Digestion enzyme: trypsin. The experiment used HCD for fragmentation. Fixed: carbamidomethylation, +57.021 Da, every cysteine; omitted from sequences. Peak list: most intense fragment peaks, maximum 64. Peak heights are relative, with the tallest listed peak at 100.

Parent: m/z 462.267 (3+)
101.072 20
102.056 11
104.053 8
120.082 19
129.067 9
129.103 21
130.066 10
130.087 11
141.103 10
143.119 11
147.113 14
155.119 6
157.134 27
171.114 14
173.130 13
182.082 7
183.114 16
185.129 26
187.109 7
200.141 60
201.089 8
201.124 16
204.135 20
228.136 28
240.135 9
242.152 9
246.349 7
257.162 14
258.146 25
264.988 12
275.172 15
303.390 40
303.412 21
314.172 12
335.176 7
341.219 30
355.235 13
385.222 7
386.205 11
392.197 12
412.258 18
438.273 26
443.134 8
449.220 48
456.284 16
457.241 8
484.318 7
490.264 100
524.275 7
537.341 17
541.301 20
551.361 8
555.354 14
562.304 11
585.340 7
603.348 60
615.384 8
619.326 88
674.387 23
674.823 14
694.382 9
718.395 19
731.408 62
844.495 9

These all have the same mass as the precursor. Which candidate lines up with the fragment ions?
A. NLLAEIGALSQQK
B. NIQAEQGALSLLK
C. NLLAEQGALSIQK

A
Compare the matched b and y ions: 11 for A, 2 for B and 7 for C.

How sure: 0.99
Peak identities: 147.113 [y1], 275.172 [y2], 490.264 [y4], 603.348 [y5], 674.387 [y6], 731.408 [y7], 844.495 [y8], 228.136 [b2], 341.219 [b3], 412.258 [b4], 541.301 [b5], 129.103 [y1-H2O], 130.087 [y1-NH3], 257.162 [y2-H2O], 258.146 [y2-NH3], 385.222 [y3-H2O], 386.205 [y3-NH3], 585.340 [y5-H2O], 524.275 [b5-NH3], 694.382 [b7-NH3], 200.141 [a2], 129.067 [internal GA], 143.119 [internal IG-CO], 157.134 [internal LA-CO], 171.114 [internal IG], 185.129 [internal LA], 201.089 [internal AE], 242.152 [internal IGA], 314.172 [internal LAE], 355.235 [internal IGAL], 457.241 [internal LSQQ], 101.072 [imm(Q)], 102.056 [imm(E)]
Likely also present: VTVALALVGIGGMGK (3+, m/z 462.61): 201.124 [b2], 204.135 [y2], 335.176 [y3], 392.197 [y4], 449.220 [y5], 484.318 [b5], 555.354 [b6], 562.304 [y6], 619.326 [y7], 718.395 [y8]